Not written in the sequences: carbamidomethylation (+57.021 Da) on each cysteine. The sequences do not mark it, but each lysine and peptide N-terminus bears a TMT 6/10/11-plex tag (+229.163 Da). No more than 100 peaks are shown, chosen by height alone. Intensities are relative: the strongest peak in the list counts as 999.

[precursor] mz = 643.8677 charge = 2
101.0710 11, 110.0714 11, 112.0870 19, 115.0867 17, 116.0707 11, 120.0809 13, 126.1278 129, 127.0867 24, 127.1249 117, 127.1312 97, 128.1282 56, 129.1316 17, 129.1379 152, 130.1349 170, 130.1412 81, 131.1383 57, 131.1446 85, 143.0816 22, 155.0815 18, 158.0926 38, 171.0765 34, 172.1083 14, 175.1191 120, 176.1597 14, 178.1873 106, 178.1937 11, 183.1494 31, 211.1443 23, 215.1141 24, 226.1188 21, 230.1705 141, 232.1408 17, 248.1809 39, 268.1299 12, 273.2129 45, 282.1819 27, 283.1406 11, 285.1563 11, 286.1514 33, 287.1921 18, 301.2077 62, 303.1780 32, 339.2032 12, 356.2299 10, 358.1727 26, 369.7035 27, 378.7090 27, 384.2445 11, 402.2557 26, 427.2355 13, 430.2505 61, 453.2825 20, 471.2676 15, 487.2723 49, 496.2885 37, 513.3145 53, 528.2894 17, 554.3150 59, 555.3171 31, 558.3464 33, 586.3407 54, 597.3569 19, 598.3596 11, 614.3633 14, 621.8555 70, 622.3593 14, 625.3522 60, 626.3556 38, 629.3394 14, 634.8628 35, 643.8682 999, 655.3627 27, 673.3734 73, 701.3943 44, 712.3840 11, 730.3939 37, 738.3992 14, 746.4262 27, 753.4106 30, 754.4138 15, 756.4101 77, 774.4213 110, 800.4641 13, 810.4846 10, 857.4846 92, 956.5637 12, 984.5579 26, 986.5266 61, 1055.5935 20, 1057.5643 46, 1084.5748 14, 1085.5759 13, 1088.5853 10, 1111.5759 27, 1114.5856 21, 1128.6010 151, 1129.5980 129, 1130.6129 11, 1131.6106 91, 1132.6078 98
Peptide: AEGVSTPLAGR
Estimated confidence: near certain, 99%
Calculated monoisotopic mass: 1285.7193 Da
Explained intensity: 68%
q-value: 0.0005
Order taken from the database: P7-L8
Peak assignments: y1 at 175.12; y2 at 232.14; y3 at 303.18; y5 at 513.31; y6 at 614.36; y7 at 701.39; y8 at 800.46; y9 at 857.48; y10 at 986.53; b1 at 301.21; b2 at 430.25; b3 at 487.27; b4 at 586.34; b5 at 673.37; b6 at 774.42; b8 at 984.56; b9 at 1055.59; y1-NH3 at 158.09; y2-NH3 at 215.11; y3-NH3 at 286.15; y5-NH3 at 496.29; b5-H2O at 655.36; b6-H2O at 756.41; a1 at 273.21; a2 at 402.26; a4 at 558.35; a6 at 746.43; a8 at 956.56; parent-H2O++ at 634.86; parent++ at 643.87; PL-CO internal at 183.15; PL internal at 211.14; PLA internal at 282.18; PLAG internal at 339.20; imm. R-NH3 at 112.09; whole tag at 230.17; tag reporter at 126.13; tag reporter at 127.12; tag reporter at 127.13; tag reporter at 128.13; tag reporter at 129.13; tag reporter at 129.14; tag reporter at 130.13; tag reporter at 130.14; tag reporter at 131.14; tag reporter at 131.14

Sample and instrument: Material from Homo sapiens was analysed. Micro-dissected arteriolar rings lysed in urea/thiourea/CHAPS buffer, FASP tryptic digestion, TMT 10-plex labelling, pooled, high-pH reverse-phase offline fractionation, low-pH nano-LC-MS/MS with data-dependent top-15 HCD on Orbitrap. Cleaved with trypsin. Fragmentation was carried out by HCD, with Q Exactive as the instrument.